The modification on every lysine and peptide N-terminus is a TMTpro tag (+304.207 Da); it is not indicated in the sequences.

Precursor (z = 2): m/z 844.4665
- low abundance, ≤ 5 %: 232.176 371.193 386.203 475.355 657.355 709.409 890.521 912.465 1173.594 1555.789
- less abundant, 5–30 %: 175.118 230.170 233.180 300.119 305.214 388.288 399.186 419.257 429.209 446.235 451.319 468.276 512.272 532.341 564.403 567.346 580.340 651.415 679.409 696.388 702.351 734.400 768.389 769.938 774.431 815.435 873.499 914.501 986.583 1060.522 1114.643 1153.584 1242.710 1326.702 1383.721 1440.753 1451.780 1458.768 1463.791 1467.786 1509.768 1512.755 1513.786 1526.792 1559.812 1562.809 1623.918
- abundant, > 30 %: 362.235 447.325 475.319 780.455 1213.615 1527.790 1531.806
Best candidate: GIP(+15.99)GEVLGAQP(+15.99)GTR, 70%
Observed mass: 1686.918 Da
Marked peaks:
y1: 175.118
int(P(+15.99)GE): 300.119
whole tag: 305.214
b1: 362.235
int(P(+15.99)GEV): 399.186
y4-NH3: 429.209
y4: 446.235
a2: 447.325
b2: 475.319
int(P(+15.99)GEVL): 512.272
y7: 702.351
b5: 774.431
y8: 815.435
b6: 873.499
y9: 914.501
b7: 986.583
b9: 1114.643
y12: 1213.615
b10: 1242.710
y13: 1326.702

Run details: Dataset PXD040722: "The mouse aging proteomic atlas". This one is from Mus musculus. Conditions of this sample: strain: C57BL/6J; genotype: wild type; mixed in run: ages 6, 15, 24 and 30 months. For digestion, trypsin was used. Instrument | Orbitrap Fusion Lumos.